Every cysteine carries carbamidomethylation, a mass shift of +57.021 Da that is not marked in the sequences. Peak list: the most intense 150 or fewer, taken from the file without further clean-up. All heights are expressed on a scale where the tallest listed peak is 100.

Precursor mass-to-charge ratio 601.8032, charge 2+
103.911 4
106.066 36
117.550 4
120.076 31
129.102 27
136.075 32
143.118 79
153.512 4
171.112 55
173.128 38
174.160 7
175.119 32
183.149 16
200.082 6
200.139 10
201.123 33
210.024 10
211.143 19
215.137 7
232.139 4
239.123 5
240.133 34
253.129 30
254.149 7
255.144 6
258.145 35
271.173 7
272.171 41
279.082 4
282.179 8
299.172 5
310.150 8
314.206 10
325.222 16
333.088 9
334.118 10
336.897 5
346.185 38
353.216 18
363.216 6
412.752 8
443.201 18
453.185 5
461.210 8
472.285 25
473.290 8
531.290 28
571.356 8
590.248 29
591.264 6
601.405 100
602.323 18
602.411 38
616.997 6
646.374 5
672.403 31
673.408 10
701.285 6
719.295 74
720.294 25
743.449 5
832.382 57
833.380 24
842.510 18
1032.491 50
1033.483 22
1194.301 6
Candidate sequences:
* AVSLIEEDNGR (0.99)
Error: -1.7 ppm
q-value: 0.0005
Identified fragments: 143.12 a2, 719.30 y6, 832.38 y7, 171.11 b2, 1032.49 y9, 173.13 internal SL-CO, 346.19 y3, 258.15 b3, 240.13 b3-H2O, 201.12 internal SL, 175.12 y1, 590.25 y5, 720.29 y6 13C, 833.38 y7 13C, 353.22 b4-H2O, 443.20 y4-H2O, 314.21 internal SLI, 461.21 y4, 701.29 y6-H2O, 232.14 y2

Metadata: Digestion enzyme: trypsin. Data acquired on Q Exactive.